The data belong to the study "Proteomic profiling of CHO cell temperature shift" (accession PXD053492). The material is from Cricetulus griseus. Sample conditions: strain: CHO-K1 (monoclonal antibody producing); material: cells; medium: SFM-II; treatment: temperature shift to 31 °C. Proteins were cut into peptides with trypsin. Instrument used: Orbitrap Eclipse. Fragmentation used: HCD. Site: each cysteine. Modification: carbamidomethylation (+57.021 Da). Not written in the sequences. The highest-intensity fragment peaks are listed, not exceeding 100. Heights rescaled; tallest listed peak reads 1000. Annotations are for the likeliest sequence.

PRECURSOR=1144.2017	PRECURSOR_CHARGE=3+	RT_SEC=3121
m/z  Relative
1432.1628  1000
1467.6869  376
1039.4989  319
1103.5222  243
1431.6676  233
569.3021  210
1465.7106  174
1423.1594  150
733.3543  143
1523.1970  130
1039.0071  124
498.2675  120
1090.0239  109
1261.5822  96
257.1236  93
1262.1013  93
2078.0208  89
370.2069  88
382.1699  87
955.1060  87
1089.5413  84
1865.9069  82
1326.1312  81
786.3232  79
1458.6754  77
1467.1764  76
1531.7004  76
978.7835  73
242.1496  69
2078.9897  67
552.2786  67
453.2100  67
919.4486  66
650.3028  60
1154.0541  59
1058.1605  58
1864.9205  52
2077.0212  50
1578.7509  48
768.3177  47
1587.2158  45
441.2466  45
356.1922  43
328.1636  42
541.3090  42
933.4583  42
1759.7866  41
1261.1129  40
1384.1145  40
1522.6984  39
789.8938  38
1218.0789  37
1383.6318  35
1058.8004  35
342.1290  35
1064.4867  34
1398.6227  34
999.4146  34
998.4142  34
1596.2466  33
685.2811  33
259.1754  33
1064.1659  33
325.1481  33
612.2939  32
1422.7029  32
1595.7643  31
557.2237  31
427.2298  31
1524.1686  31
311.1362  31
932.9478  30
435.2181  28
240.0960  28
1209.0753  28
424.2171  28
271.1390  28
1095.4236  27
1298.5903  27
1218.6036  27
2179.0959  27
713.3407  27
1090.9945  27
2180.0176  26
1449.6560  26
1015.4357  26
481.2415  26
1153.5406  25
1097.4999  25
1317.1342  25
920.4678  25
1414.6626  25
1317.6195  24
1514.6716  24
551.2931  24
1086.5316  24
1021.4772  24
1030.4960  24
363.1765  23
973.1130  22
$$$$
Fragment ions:
- 242.1496: b3
- 328.1636: internal QQA
- 342.1290: internal PDE
- 356.1922: internal VQQ
- 363.1765: internal PAGH
- 370.2069: b4
- 427.2298: internal AVQQ
- 435.2181: y5
- 481.2415: b5-NH3
- 498.2675: b5
- 541.3090: a6
- 551.2931: b6-H2O
- 552.2786: y12++
- 557.2237: internal PDESQ
- 569.3021: b6
- 612.2939: y13-NH3++
- 650.3028: y7
- 685.2811: internal PDESQQ
- 733.3543: y16++
- 789.8938: y17++
- 919.4486: y10
- 932.9478: y20++
- 1030.4960: y22-NH3++
- 1039.0071: y22++
- 1089.5413: y23++
- 1103.5222: y12
- 1153.5406: y24++
- 1209.0753: y25-NH3++
- 1261.1129: y26++
- 1423.1594: y29-NH3++
- 1431.6676: y29++
- 1458.6754: y30-NH3++
- 1465.7106: y16
- 1467.1764: y30++
- 1522.6984: y31-NH3++
- 1523.1970: y31-NH3++ M+1
- 1864.9205: y20
- 2077.0212: y22
- 2078.0208: y22 M+1
Sequence: AAVQQAPDESQQTPDGTQLPAGHPSPTASQGSGSK
Chance of being right: 0.90
Close rivals: none found
Formula: C141H224N44O56
Precursor mass error: -5.8 ppm
Matched intensity: 41%
Bonds covered: 15 of 34
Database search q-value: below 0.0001
Measured neutral mass: 3429.583 Da
Order not fixed by the main ion series: A1-V3, P7-E9, S10-Q11, P14-D15, G16-Q18, P20-H23, P24-S25, P26-A28, S29-Q30, G31-K35